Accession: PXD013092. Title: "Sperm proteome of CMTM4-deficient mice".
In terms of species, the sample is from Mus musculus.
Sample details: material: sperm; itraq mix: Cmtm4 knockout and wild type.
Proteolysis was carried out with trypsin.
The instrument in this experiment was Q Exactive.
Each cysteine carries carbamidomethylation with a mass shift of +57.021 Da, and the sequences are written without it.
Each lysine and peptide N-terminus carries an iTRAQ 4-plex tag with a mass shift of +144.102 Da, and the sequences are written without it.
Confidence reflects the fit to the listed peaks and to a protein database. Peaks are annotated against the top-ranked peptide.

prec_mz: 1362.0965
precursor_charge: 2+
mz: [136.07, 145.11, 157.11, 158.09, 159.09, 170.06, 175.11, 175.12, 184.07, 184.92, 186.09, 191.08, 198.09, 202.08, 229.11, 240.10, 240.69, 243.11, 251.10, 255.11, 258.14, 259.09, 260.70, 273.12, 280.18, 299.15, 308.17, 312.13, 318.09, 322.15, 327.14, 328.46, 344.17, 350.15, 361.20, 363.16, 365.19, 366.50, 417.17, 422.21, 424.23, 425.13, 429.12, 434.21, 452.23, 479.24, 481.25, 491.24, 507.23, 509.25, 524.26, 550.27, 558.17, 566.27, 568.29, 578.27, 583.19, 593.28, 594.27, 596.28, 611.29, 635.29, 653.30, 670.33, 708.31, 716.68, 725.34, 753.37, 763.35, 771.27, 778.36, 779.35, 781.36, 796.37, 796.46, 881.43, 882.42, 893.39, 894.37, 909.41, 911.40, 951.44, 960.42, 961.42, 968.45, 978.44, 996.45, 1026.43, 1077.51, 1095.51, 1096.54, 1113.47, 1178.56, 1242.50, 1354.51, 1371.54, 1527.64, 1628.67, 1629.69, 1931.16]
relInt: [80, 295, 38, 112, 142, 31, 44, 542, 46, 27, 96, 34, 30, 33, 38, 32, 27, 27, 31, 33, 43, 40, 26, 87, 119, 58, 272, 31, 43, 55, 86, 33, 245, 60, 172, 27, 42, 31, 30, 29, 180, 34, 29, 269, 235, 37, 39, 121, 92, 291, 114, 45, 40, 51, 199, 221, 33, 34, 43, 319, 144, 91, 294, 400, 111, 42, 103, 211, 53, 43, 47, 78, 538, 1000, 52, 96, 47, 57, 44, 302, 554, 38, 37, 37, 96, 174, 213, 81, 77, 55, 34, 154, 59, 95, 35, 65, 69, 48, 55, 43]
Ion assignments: {"796.37": "y6", "911.40": "y7", "175.12": "y1", "781.36": "b7", "596.28": "b5", "909.41": "b8", "145.11": "whole tag", "653.30": "b6", "509.25": "b4", "308.17": "b1", "434.21": "b3-H2O", "344.17": "y2-NH3", "452.23": "b3", "578.27": "b5-H2O", "996.45": "b9", "753.37": "a7", "568.29": "a5", "424.23": "a3", "978.44": "b9-H2O", "361.20": "y2", "611.29": "y4", "159.09": "imm W", "491.24": "b4-H2O", "280.18": "a1", "524.26": "y3", "158.09": "y1-NH3", "708.31": "y5-NH3", "725.34": "y5", "968.45": "a9", "881.43": "a8", "186.09": "GQ internal", "1242.50": "y10", "507.23": "y3-NH3", "635.29": "b6-H2O", "273.12": "SGQ internal", "1026.43": "y8", "136.07": "imm Y", "779.35": "y6-NH3", "1077.51": "b10-H2O", "1527.64": "y13", "1371.54": "y11", "350.15": "YW internal", "1178.56": "b11-H2O", "893.39": "y7-H2O", "322.15": "YW-CO internal", "1095.51": "b10", "763.35": "b7-H2O", "1628.67": "y14", "778.36": "y6-H2O", "184.07": "NS-H2O internal", "894.37": "y7-NH3", "594.27": "y4-NH3", "318.09": "SDD internal", "258.14": "VTG internal", "365.19": "b2", "259.09": "EE internal", "481.25": "a4", "157.11": "y1-H2O", "1354.51": "y11-NH3", "593.28": "y4-H2O", "202.08": "NS internal", "255.11": "SGQ-H2O internal", "251.10": "SY internal"}
Best match: YGSGSGQQSVTGVEESDDANSYWR
Probability: 0.99
Modified residues: only the fixed ones
Chemical formula: C111[13C]3H167N32[15N]O45
Calculated monoisotopic mass: 2722.1865 Da
Mass error: -2.9 ppm
Explained intensity: 84%
Bond coverage: 21 of 23
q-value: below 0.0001